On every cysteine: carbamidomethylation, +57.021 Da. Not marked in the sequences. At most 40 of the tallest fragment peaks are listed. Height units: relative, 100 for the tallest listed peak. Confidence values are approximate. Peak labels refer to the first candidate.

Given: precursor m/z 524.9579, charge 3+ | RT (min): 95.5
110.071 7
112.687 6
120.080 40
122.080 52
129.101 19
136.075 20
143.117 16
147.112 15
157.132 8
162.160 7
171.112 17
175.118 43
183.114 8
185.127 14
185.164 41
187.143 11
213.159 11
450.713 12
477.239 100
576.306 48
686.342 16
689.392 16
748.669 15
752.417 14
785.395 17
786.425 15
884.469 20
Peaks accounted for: 175.118 = y1 +R | 477.239 = y5 | 576.306 = y6 +V | 689.392 = y7 +L | 785.395 = b7 | 884.469 = b8 +V | 183.114 = b2-NH3 | 185.164 = int VL-CO | 213.159 = int VL
Proposed sequence: KAEIDEVVLVGGSTR - fairly confident, 90%
Mods: none; Chemical formula: C67H117N19O24; Observed mass: 1571.852 Da

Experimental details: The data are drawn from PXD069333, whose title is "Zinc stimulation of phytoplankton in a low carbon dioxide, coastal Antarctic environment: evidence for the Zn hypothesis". Sample conditions: organism: marine phytoplankton community (marine metagenome); material: seawater particulate biomass on GFF filter; setting: coastal Antarctic surface ocean, shipboard incubation. Protein cleavage by trypsin. The data come from Orbitrap Fusion.